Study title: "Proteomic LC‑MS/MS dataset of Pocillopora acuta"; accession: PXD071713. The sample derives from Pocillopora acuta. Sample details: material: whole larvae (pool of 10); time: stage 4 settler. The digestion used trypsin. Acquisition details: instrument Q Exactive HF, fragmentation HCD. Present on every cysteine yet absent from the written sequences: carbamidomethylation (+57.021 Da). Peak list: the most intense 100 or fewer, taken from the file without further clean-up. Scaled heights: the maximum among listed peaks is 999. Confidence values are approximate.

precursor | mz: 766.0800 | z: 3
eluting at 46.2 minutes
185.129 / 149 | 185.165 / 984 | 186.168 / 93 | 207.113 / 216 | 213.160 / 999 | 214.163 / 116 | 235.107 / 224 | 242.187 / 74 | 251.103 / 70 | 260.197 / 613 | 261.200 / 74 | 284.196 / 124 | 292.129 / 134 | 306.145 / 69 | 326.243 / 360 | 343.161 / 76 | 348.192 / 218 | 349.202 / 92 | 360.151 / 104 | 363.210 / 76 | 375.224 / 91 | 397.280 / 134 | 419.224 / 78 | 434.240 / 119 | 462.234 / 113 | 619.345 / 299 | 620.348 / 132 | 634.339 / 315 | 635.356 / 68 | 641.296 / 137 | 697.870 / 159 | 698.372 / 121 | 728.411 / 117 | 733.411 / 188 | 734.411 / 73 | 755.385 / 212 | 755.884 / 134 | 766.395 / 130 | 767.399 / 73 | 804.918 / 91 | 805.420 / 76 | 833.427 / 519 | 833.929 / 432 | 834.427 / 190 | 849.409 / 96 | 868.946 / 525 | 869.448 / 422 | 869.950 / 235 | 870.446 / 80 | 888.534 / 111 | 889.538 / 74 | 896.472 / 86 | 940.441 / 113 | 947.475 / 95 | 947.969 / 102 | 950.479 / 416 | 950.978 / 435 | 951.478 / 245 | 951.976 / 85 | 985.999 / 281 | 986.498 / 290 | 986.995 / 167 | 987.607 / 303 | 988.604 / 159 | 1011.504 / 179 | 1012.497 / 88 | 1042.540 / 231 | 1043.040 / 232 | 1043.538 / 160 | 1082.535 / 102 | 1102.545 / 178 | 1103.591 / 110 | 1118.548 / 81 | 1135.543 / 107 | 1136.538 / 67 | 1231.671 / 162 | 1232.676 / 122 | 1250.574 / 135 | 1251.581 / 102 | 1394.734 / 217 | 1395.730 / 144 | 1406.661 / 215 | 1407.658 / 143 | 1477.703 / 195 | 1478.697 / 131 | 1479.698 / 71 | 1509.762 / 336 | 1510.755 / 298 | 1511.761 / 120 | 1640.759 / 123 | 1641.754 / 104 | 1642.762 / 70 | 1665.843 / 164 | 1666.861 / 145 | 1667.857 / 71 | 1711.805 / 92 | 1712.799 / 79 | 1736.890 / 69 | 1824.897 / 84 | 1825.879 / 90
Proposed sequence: LVLAYAGVDYEDVRIPFDLK - high, 99%
PTMs: none | Molecular formula: C108H166N24O31 | Explained intensity: 72% | Bond coverage: 14 of 19 | From protein: Glutathione transferase (pdam_00021223, A0A3M6TQM7) | Neutral mass: 2295.218 Da | Stretches of unproven order: L1-V2, E11-D12, R14-I15, P16-F17, L19-K20
Peak assignments:
| m/z | ion |
|---|---|
| 185.129 | int. LA |
| 185.165 | a_2 |
| 186.168 | a_2 isotope |
| 207.113 | int. AY-CO |
| 213.160 | b_2 |
| 214.163 | b_2 isotope |
| 235.107 | int. AY |
| 242.187 | y_2-H2O |
| 260.197 | y_2 |
| 261.200 | y_2 isotope |
| 284.196 | int. VLA |
| 292.129 | int. YAG |
| 306.145 | int. AYA |
| 326.243 | b_3 |
| 343.161 | int. AGVD |
| 348.192 | int. LAY |
| 375.224 | y_3 |
| 397.280 | b_4 |
| 619.345 | y_5 |
| 620.348 | y_5 isotope |
| 697.870 | y_11(2+) |
| 698.372 | y_11(2+) isotope |
| 755.385 | y_12(2+) |
| 755.884 | y_12(2+) isotope |
| 804.918 | y_13(2+) |
| 805.420 | y_13(2+) isotope |
| 833.427 | y_14(2+) |
| 833.929 | y_14(2+) isotope |
| 834.427 | y_14(2+) 2nd isotope |
| 868.946 | y_15(2+) |
| 869.448 | y_15(2+) isotope |
| 869.950 | y_15(2+) 2nd isotope |
| 870.446 | y_15(2+) 3rd isotope |
| 888.534 | y_7 |
| 889.538 | y_7 isotope |
| 950.479 | y_16(2+) |
| 950.978 | y_16(2+) isotope |
| 951.478 | y_16(2+) 2nd isotope |
| 951.976 | y_16(2+) 3rd isotope |
| 985.999 | y_17(2+) |
| 986.498 | y_17(2+) isotope |
| 986.995 | y_17(2+) 2nd isotope |
| 987.607 | y_8 |
| 988.604 | y_8 isotope |
| 1042.540 | y_18(2+) |
| 1043.040 | y_18(2+) isotope |
| 1043.538 | y_18(2+) 2nd isotope |
| 1231.671 | y_10 |
| 1232.676 | y_10 isotope |
| 1394.734 | y_11 |
| 1395.730 | y_11 isotope |
| 1509.762 | y_12 |
| 1510.755 | y_12 isotope |
| 1511.761 | y_12 2nd isotope |
| 1665.843 | y_14 |
| 1736.890 | y_15 |